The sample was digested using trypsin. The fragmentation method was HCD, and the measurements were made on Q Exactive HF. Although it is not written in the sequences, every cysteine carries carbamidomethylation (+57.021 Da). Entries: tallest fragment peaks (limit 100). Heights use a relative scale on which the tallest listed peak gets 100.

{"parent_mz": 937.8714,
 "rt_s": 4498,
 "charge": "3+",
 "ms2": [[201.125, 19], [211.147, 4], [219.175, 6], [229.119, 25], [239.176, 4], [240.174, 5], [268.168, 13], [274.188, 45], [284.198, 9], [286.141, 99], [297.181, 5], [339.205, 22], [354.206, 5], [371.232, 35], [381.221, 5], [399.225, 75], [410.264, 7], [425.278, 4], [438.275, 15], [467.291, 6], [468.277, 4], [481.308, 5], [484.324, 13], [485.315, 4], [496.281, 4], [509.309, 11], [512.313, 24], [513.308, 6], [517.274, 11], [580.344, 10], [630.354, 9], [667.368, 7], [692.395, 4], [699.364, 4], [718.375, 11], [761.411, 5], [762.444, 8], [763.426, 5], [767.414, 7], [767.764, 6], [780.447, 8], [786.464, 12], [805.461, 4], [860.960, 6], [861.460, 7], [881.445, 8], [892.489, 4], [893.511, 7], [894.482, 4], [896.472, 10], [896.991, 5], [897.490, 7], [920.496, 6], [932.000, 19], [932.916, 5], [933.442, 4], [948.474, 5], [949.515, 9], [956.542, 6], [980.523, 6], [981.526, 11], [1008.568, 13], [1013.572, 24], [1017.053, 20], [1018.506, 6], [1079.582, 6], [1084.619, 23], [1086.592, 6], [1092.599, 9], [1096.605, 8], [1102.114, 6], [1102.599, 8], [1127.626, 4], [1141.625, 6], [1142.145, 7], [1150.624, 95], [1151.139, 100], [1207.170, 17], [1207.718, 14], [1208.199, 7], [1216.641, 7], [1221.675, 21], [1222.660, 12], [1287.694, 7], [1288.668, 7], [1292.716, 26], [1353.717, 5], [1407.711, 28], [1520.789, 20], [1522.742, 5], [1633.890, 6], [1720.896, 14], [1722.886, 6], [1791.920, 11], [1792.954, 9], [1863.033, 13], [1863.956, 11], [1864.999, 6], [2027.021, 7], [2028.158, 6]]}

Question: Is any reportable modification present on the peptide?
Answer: No modification to report.

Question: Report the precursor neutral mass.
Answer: 2810.592 Da, the result of (m/z minus 1.00728) times 3.

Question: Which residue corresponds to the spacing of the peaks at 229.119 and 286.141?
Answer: The spacing of 57.022 matches glycine (G), whose residue mass is 57.021.

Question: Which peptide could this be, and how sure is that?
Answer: DLGLLPGIAVAASLIDAHAGGLGVIGADVR (0.99)

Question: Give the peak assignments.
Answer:
a2	201.125
b2	229.119
y2	274.188
internal LGL	284.198
b3	286.141
b4	399.225
internal PGIAVA	509.309
b5	512.313
y5	517.274
y6	630.354
y18++	860.960
y18++ isotope	861.460
y19++	896.472
y20++	932.000
y10	956.542
y21++	981.526
y11	1013.572
y22++	1017.053
y12	1084.619
y24++	1102.114
y25-H2O++	1141.625
y25-NH3++	1142.145
y25++	1150.624
y26++	1207.170
y13	1221.675
y14	1292.716
y15	1407.711
y16	1520.789
y17	1633.890
y20	1863.033

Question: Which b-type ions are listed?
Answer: b2, b3, b4 and b5.

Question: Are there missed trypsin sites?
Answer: None were missed.